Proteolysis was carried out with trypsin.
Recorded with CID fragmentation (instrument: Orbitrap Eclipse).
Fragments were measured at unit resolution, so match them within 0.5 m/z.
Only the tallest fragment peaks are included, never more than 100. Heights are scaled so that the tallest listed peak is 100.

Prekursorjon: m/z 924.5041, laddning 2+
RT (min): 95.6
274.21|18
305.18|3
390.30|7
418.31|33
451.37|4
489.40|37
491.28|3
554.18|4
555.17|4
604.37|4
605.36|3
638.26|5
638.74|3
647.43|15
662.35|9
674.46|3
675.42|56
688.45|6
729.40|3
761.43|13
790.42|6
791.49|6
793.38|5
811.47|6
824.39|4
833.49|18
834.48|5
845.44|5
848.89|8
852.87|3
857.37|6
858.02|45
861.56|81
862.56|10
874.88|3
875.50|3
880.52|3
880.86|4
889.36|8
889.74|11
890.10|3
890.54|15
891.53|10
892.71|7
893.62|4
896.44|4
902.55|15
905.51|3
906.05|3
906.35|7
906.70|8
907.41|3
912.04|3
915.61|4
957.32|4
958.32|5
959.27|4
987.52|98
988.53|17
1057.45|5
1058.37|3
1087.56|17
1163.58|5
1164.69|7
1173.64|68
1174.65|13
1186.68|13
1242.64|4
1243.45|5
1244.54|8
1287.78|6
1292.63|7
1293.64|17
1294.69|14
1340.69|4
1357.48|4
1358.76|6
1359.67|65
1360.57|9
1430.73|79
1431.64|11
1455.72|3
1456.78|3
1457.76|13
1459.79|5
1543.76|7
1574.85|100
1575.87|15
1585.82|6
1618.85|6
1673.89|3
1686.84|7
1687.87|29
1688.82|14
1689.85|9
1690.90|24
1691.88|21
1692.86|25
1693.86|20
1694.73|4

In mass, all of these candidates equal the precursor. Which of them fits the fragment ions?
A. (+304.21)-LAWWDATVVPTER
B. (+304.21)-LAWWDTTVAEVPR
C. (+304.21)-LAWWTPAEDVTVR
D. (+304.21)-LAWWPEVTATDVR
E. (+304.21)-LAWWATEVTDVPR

Option D: (+304.21)-LAWWPEVTATDVR.

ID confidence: 99%
Peak annotations: 274.21 = y2 | 390.30 = a1 | 418.31 = b1 | 489.40 = b2 | 647.43 = a3 | 662.35 = y6 | 675.42 = b3 | 761.43 = y7 | 833.49 = a4 | 861.56 = b4 | 862.56 = b4 iso1 | 890.54 = y8 | 891.53 = y8 iso1 | 915.61 = parent-H2O++ | 987.52 = y9 | 988.53 = y9 iso1 | 1087.56 = b6 | 1173.64 = y10 | 1174.65 = y10 iso1 | 1186.68 = b7 | 1287.78 = b8 | 1340.69 = b9-H2O | 1358.76 = b9 | 1359.67 = y11 | 1360.57 = y11 iso1 | 1430.73 = y12 | 1431.64 = y12 iso1 | 1459.79 = b10 | 1574.85 = b11 | 1575.87 = b11 iso1 | 1673.89 = b12